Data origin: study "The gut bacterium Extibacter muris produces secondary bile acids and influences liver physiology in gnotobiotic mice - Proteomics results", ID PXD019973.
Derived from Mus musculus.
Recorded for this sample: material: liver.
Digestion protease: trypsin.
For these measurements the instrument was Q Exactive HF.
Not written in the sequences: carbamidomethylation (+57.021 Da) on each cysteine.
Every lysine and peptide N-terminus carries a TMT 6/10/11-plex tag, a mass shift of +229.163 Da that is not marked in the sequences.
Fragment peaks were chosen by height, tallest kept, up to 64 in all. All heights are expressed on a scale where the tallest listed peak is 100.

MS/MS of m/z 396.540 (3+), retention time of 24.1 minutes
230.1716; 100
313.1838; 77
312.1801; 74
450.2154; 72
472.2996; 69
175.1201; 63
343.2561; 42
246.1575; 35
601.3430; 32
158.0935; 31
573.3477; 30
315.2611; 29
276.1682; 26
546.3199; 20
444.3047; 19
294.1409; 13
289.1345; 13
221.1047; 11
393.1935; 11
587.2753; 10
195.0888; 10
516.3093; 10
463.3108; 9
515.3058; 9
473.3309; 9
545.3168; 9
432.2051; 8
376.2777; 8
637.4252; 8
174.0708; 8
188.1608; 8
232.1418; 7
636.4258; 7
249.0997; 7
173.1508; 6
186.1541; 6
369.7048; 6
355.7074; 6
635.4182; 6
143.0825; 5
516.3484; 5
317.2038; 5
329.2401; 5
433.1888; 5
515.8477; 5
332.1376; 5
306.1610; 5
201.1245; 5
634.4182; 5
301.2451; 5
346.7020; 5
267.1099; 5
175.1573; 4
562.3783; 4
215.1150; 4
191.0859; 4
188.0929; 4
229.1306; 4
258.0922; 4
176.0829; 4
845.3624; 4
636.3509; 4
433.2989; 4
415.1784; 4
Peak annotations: 158.0935: y1-NH3, 175.1201: y1, 188.0929: y3-H2O²⁺, 195.0888: HG internal, 230.1716: tag ion, 249.0997: EH-H2O internal, 267.1099: EH internal, 289.1345: y2-NH3, 294.1409: y5²⁺, 306.1610: y2, 315.2611: a1, 343.2561: b1, 369.7048: b4²⁺, 393.1935: y3, 432.2051: y4-H2O, 433.1888: y4-NH3, 444.3047: a2, 450.2154: y4, 472.2996: b2, 573.3477: a3, 587.2753: y5, 601.3430: b3, 845.3624: y7
Proposed peptide: IEEHGSMR, 0.99
Modifications: only the fixed ones; Monoisotopic mass: 1186.5967 Da; Matched intensity: 57%; Bonds covered: 7 of 7; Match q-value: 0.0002